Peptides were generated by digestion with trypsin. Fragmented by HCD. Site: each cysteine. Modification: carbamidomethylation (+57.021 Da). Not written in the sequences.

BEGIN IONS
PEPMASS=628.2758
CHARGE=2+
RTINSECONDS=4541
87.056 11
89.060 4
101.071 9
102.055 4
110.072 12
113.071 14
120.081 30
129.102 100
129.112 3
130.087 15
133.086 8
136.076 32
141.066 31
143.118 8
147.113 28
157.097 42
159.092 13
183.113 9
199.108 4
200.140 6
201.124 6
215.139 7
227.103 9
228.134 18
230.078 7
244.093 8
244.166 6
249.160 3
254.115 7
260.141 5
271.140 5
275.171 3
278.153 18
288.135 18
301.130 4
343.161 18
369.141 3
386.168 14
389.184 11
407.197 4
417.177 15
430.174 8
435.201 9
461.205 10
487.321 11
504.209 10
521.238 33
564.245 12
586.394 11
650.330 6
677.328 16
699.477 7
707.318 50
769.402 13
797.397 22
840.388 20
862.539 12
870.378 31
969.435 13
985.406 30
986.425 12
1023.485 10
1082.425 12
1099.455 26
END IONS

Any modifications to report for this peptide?
Yes. Modification list: carbamylation on the N-terminus.

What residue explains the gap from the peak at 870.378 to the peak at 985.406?
Peak-to-peak difference 115.028; matches aspartate (D), residue mass 115.027.

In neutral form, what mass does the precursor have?
1254.537 Da, obtained as 2 × (m/z − 1.00728).

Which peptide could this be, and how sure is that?
(+43.01)-LNDYWNEMK
Confidence: secure, 99%

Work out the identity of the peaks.
147.113 y1+, 278.153 y2+, 407.197 y3+, 521.238 y4+, 707.318 y5+, 870.378 y6+, 985.406 y7+, 1099.455 y8+, 157.097 b1+, 271.140 b2+, 386.168 b3+, 130.087 y1-NH3+, 260.141 y2-H2O+, 389.184 y3-H2O+, 504.209 y4-NH3+, 1082.425 y8-NH3+, 254.115 b2-NH3+, 369.141 b3-NH3+, 129.102 a1+, 230.078 internal ND, 244.093 internal NE, 301.130 internal WN, 430.174 internal WNE, 87.056 imm N, 102.055 imm E, 136.076 imm Y, 159.092 imm W

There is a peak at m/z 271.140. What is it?
The m/z 271.140 peak is b2+, meaning the first 2 residues (LN), charge 1+.

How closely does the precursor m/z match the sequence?
Calculated m/z 628.2742 implies an error of +2.5 ppm.

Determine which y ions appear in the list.
y1, y2, y3, y4, y5, y6, y7 and y8.

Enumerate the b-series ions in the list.
b1, b2 and b3.